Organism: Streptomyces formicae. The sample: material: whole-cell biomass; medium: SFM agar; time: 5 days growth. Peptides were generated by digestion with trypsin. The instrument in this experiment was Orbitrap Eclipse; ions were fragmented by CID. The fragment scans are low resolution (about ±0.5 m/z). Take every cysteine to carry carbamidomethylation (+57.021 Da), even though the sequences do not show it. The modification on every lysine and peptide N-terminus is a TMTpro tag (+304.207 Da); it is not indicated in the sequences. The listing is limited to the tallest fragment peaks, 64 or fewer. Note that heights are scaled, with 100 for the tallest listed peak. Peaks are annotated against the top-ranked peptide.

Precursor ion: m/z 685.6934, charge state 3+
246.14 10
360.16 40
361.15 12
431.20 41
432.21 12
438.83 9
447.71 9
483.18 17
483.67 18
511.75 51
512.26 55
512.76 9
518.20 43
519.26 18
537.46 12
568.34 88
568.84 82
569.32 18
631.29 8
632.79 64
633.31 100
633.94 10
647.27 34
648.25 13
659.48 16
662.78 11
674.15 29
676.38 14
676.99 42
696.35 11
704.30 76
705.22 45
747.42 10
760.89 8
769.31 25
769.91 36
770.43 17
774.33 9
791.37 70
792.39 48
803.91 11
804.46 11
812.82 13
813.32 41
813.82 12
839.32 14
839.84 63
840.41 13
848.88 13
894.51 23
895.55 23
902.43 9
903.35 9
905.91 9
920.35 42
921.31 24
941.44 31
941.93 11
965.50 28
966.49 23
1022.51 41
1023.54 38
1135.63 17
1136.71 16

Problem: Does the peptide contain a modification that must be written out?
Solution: No, there is none to report.

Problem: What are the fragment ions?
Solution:
y2 +AR 246.14
y3 +N 360.16
y4 +A 431.20
y5 +S 518.20
y6 +E 647.27
y7 +G 704.30
y8 +S 791.37
y9 +E 920.35
b4 747.42
b5 +F 894.51
b6 +A 965.50
b7 +G 1022.51
b8 +L 1135.63
b8^2 568.34
b9^2 +E 633.31
b10^2 +S 676.38
b12^2 +GE 769.91
b13^2 +S 813.32
b14^2 +A 848.88
b15^2 +N 905.91
b16^2 +A 941.44
y8-17 774.33
y9-17 903.35
b13-18^2 803.91
y3+i 361.15
y4+i 432.21
y5+i 519.26
y6+i 648.25
y7+i 705.22
y9+i 921.31

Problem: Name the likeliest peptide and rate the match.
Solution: LIDTFAGLESGESANAR
Confidence in the match: 99%
Close rivals: none close

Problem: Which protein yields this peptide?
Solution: Regulatory protein, LuxR:Response regulator receiver (KY5_0642c, A0A291Q1P5), residues 133 to 149.